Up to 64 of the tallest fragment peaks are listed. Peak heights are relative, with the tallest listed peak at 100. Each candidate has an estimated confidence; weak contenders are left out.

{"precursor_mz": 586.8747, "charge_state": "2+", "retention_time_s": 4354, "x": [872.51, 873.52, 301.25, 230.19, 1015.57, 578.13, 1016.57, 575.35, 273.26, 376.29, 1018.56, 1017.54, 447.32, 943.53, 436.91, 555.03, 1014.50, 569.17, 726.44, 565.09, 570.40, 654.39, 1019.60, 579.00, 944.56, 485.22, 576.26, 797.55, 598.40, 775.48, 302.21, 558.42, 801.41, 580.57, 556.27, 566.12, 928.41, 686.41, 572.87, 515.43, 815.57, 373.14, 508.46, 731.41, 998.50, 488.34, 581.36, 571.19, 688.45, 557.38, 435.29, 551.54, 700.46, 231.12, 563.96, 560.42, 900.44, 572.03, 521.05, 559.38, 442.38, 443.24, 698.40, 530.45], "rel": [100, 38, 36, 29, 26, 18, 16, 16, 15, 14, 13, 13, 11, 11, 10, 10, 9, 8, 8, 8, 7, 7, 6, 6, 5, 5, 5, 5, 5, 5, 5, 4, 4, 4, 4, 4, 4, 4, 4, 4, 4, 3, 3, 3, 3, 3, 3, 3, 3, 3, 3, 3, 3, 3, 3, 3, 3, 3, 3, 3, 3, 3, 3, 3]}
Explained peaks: 376.29 y(1) +K(+229.16) | 447.32 y(2) +A | 575.35 y(3) +Q | 688.45 y(4) +L | 775.48 y(5) +S | 872.51 y(6) +P | 436.91 y(6)++ | 301.25 b(1) +(+229.16)-A | 485.22 b(3) +PS | 598.40 b(4) +L | 726.44 b(5) +Q | 797.55 b(6) +A | 558.42 y(3)-NH3 | 273.26 a(1) | 698.40 a(5) | 578.13 p-H2O++ | 576.26 y(3) M+1 | 873.52 y(6) M+1
Interpretation: (+229.16)-APSLQAK(+229.16)
Match probability: 75%
Could also be: (+229.16)-APSIQAK(+229.16) - 25%
The I/L forms fit the peaks equally well.
Precursor neutral mass: 1171.735 Da

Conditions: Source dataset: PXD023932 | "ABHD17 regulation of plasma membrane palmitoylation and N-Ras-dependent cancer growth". The sample was obtained from Homo sapiens. Sample details: strain: OCI-AML3; material: cells. Protease used: trypsin. These are CID spectra. Low-resolution MS/MS; allow 0.5 m/z on fragment masses.